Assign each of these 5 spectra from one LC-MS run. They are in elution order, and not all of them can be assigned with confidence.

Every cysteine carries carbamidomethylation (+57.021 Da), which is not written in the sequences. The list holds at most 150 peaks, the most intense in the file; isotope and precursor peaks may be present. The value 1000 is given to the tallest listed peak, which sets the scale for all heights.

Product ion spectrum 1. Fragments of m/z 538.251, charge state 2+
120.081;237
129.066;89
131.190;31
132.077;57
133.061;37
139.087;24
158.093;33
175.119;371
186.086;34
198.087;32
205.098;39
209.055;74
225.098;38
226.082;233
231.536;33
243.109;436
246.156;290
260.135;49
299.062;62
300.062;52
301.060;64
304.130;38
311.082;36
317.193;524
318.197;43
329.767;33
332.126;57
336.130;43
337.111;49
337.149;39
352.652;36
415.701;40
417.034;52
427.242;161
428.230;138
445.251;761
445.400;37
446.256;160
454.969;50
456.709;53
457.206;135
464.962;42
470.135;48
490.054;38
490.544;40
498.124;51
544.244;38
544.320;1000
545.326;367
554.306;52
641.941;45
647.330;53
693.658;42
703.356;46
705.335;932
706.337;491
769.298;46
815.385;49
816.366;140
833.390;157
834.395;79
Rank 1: GANQ[+0.9840]CVQAAR
Match probability: 95%
Explained peaks:
| m/z | ion |
|---|---|
| 129.066 | b2 |
| 158.093 | y1-NH3 |
| 175.119 | y1 |
| 186.086 | internal AN |
| 225.098 | b3-H2O |
| 226.082 | b3-NH3 |
| 243.109 | b3 |
| 246.156 | y2 |
| 317.193 | y3 |
| 318.197 | y3 13C |
| 427.242 | y4-H2O |
| 428.230 | y4-NH3 |
| 445.251 | y4 |
| 446.256 | y4 13C |
| 544.320 | y5 |
| 545.326 | y5 13C |
| 816.366 | y7-NH3 |
| 833.390 | y7 |
| 834.395 | y7 13C |

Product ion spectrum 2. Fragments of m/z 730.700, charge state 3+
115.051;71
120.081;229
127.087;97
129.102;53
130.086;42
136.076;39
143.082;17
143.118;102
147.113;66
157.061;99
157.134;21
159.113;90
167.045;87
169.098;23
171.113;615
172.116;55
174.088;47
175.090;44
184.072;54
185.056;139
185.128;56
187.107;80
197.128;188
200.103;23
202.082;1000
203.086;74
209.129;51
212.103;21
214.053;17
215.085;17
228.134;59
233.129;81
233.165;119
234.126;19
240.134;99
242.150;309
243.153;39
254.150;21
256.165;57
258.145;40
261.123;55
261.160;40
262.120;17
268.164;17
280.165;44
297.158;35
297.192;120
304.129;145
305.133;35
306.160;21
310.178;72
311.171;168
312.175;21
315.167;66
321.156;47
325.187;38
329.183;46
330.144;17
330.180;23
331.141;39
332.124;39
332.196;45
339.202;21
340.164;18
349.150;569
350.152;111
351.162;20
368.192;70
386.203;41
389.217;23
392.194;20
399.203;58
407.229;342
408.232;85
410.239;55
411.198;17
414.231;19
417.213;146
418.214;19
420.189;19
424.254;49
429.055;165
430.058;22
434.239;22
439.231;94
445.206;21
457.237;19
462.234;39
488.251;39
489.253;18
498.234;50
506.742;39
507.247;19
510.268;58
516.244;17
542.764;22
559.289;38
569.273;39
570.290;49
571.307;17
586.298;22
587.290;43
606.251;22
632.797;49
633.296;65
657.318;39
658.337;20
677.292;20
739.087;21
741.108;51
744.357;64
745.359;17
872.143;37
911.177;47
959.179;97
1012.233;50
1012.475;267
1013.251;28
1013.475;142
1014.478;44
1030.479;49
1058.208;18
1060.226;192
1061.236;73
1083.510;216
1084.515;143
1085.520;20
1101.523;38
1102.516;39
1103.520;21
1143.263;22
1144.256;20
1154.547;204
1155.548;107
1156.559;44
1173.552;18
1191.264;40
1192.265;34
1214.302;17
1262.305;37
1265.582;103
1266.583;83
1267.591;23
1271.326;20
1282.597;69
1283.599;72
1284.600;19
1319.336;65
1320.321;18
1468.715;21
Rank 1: SNFIAAVSVQAAGTQSSYPYK as its M+1 isotope
Match probability: 90%
Explained peaks:
| m/z | ion |
|---|---|
| 120.081 | F immonium |
| 129.102 | y1-H2O |
| 130.086 | y1-NH3 |
| 136.076 | Y immonium |
| 143.082 | internal AA |
| 143.118 | internal AV-CO |
| 147.113 | y1 |
| 157.134 | internal IA-CO |
| 159.113 | internal VS-CO |
| 169.098 | internal VS-H2O |
| 171.113 | internal AV |
| 172.116 | internal AV 13C |
| 174.088 | a2 |
| 184.072 | b2-H2O |
| 185.056 | b2-NH3 |
| 185.128 | internal IA |
| 187.107 | internal VS |
| 200.103 | internal QA |
| 202.082 | b2 |
| 203.086 | b2 13C |
| 228.134 | internal VQ |
| 233.129 | internal YP-CO |
| 233.165 | internal FI-CO |
| 240.134 | internal AVS-H2O |
| 242.150 | internal AAV |
| 243.153 | internal AAV 13C |
| 256.165 | internal IAA |
| 258.145 | internal AVS |
| 261.123 | internal YP |
| 261.160 | internal FI |
| 262.120 | internal NF |
| 297.158 | internal SVQ-H2O |
| 310.178 | y2 |
| 315.167 | internal SVQ |
| 321.156 | a3 |
| 329.183 | internal AAVS |
| 331.141 | b3-H2O |
| 332.124 | b3-NH3 |
| 332.196 | internal FIA |
| 349.150 | b3 |
| 350.152 | b3 13C |
| 386.203 | internal SVQA |
| 389.217 | y3-H2O |
| 407.229 | y3 |
| 408.232 | y3 13C |
| 434.239 | a4 |
| 445.206 | b4-NH3 |
| 462.234 | b4 |
| 506.742 | y9-H2O²⁺ |
| 507.247 | y9-H2O²⁺ 13C |
| 516.244 | b5-NH3 |
| 570.290 | y4 |
| 586.298 | b6-H2O |
| 657.318 | y5 |
| 744.357 | y6 |
| 745.359 | y6 13C |
| 1012.475 | y9-H2O |
| 1013.475 | y9-H2O 13C |
| 1014.478 | y9-H2O 13C2 |
| 1030.479 | y9 |
| 1083.510 | y10-H2O |
| 1084.515 | y10-H2O 13C |
| 1085.520 | y10-H2O 13C2 |
| 1101.523 | y10 |
| 1154.547 | y11-H2O |
| 1155.548 | y11-H2O 13C |
| 1156.559 | y11-H2O 13C2 |
| 1282.597 | y12-H2O |
| 1283.599 | y12-NH3 |
| 1284.600 | y12-NH3 13C |
| 1468.715 | y14-H2O |

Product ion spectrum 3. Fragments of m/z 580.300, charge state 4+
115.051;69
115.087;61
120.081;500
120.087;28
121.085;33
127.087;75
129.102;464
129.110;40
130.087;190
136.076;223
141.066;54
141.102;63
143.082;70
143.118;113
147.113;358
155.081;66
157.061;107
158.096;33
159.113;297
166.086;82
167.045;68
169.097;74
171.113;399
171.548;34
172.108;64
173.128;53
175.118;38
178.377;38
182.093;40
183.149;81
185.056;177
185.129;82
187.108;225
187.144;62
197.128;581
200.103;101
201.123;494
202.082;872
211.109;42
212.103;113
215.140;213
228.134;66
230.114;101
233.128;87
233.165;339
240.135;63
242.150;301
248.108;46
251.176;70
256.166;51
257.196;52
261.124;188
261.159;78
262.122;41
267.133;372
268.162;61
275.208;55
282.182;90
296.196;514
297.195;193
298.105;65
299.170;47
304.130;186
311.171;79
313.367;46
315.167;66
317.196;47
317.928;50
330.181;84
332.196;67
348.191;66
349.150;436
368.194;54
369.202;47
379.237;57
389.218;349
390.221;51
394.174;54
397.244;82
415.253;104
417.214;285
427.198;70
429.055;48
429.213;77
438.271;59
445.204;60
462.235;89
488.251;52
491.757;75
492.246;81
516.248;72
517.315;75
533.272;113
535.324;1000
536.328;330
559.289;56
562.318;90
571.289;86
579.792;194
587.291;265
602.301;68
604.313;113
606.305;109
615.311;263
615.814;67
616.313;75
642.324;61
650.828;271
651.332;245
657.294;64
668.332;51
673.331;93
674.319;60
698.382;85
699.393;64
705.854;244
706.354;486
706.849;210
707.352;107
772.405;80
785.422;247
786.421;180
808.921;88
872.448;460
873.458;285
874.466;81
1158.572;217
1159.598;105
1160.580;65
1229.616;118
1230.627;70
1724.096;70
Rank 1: SNFIAAVSVQAAGTQSSYPYKK as its M+1 isotope
Match probability: 80%
Other candidates: SNFIAAVSVQ[+0.9840]AAGTQSSYPYKK, probability 10%
A deamidated peptide is hard to tell from a heavier isotope of the unmodified one.
Explained peaks for the leading candidate:
| m/z | ion |
|---|---|
| 115.087 | internal AA-CO |
| 120.081 | F immonium |
| 121.085 | F immonium 13C |
| 129.102 | y1-H2O |
| 130.087 | y1-NH3 |
| 136.076 | Y immonium |
| 143.082 | internal AA |
| 143.118 | internal AV-CO |
| 147.113 | y1 |
| 159.113 | internal VS-CO |
| 169.097 | internal VS-H2O |
| 171.113 | internal AV |
| 172.108 | internal QA-CO |
| 185.056 | b2-NH3 |
| 185.129 | internal IA |
| 187.108 | internal VS |
| 200.103 | internal QA |
| 202.082 | b2 |
| 212.103 | internal TQ-H2O |
| 228.134 | internal VQ |
| 230.114 | internal TQ |
| 233.128 | internal YP-CO |
| 233.165 | internal FI-CO |
| 242.150 | internal AAV |
| 256.166 | internal IAA |
| 257.196 | y2-H2O |
| 261.124 | internal YP |
| 261.159 | internal FI |
| 268.162 | y4²⁺ |
| 275.208 | y2 |
| 299.170 | internal VQA |
| 315.167 | internal SVQ |
| 332.196 | internal FIA |
| 349.150 | b3 |
| 389.218 | internal PYK |
| 390.221 | internal PYK 13C |
| 438.271 | y3 |
| 445.204 | b4-NH3 |
| 462.235 | b4 |
| 491.757 | y8-H2O²⁺ |
| 492.246 | y8-NH3²⁺ |
| 516.248 | b5-NH3 |
| 517.315 | y4-H2O |
| 533.272 | b5 |
| 535.324 | y4 |
| 536.328 | y4 13C |
| 604.313 | b6 |
| 606.305 | y11-H2O²⁺ |
| 615.311 | y11²⁺ |
| 615.814 | y11²⁺ 13C |
| 616.313 | y11²⁺ 13C2 |
| 650.828 | y12²⁺ |
| 651.332 | y12²⁺ 13C |
| 698.382 | y5 |
| 705.854 | y13-H2O²⁺ |
| 706.354 | y13-H2O²⁺ 13C |
| 772.405 | b8-H2O |
| 785.422 | y6 |
| 786.421 | y6 13C |
| 872.448 | y7 |
| 873.458 | y7 13C |
| 874.466 | y7 13C2 |
| 1158.572 | y10 |
| 1229.616 | y11 |
| 1230.627 | y11 13C |

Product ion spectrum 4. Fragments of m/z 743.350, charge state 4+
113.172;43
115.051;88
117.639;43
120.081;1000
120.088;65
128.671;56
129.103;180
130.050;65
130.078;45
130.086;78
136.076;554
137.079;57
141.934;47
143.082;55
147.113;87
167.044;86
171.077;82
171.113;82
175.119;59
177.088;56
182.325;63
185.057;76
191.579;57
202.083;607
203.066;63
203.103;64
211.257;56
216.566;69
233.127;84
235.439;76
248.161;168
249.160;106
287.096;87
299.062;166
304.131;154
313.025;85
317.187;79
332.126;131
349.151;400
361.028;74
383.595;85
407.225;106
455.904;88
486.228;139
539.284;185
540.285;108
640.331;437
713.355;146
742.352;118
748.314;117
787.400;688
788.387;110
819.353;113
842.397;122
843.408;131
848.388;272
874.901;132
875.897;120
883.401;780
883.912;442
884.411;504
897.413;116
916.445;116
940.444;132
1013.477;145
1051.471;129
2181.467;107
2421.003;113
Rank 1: DSFGNDYIENLKQNDISTEFTYQTK
Match probability: 90%
Explained peaks:
| m/z | ion |
|---|---|
| 120.081 | F immonium |
| 129.103 | y1-H2O |
| 130.086 | y1-NH3 |
| 136.076 | Y immonium |
| 137.079 | Y immonium 13C |
| 147.113 | y1 |
| 185.057 | b2-H2O |
| 203.066 | b2 |
| 248.161 | y2 |
| 332.126 | b3-H2O |
| 539.284 | y4 |
| 540.285 | y4 13C |
| 640.331 | y5 |
| 787.400 | y6 |
| 843.408 | y14-NH3²⁺ |
| 916.445 | y7 |

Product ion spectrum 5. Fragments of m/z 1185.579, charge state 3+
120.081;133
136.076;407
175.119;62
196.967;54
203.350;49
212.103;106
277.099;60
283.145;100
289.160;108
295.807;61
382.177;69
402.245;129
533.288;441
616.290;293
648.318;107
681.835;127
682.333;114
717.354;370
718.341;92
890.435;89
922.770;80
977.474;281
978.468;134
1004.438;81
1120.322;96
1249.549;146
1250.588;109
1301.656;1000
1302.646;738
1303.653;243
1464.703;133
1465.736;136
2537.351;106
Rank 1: AVDTTGAGDSFVGALAFYLAYYPNLSLEDMLNR
Match probability: 90%
Explained peaks:
| m/z | ion |
|---|---|
| 120.081 | F immonium |
| 136.076 | Y immonium |
| 175.119 | y1 |
| 212.103 | internal PN |
| 289.160 | y2 |
| 382.177 | internal AFY |
| 402.245 | y3 |
| 533.288 | y4 |
| 616.290 | b7 |
| 648.318 | y5 |
| 890.435 | y7 |
| 977.474 | y8 |
| 1004.438 | b11-H2O |
| 1249.549 | b14 |
| 1301.656 | y11 |
| 1464.703 | y12 |

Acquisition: The biological material was derived from Homo sapiens. Proteolysis: trypsin. These are HCD spectra.